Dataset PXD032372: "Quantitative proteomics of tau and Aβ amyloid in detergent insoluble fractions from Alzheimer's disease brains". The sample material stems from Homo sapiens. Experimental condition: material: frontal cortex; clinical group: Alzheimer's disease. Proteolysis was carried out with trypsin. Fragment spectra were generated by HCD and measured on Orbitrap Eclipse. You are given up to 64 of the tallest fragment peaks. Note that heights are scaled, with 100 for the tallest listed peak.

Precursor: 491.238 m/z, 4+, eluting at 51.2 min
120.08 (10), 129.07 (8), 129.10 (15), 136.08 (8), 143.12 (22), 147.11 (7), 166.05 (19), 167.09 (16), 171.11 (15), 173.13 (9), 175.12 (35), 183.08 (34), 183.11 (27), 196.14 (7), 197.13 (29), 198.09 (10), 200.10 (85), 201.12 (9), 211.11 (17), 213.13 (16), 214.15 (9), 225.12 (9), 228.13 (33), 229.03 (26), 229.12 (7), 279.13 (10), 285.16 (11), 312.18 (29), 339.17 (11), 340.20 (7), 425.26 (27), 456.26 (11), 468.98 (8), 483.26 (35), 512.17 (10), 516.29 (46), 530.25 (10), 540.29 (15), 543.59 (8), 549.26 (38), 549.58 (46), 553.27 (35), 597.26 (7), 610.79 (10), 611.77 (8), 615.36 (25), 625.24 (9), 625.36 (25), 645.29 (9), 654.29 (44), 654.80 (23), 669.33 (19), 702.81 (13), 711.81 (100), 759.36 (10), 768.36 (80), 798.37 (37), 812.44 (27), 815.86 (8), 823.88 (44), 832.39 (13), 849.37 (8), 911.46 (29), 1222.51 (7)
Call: AQVQLDSDH(cam)LEEDIHR
Chance of being right: 0.85
Other contenders: another sequence or form (prob. 0.15)
Mods: carbamidomethylation on H9
Elemental formula: C81H128N26O31
Explained intensity: 52%
Cleavages seen: 14 of 15
Stretches of unproven order: A1-Q2
Fragment matches:
y11++	711.81
b2	200.10
y12++	768.36
y10++	654.29
y13-NH3++	823.88
y6	798.37
y1	175.12
y8++	553.27
b2-NH3	183.08
int. QV	228.13
y7	911.46
y2	312.18
y3	425.26
y5	669.33
y3++	213.13
y4	540.29
y13++	832.39
int. DSDH(cam)	512.17
y12-H2O++	759.36
y9++	610.79
int. LD-CO	201.12
y10-H2O++	645.29
int. LD	229.12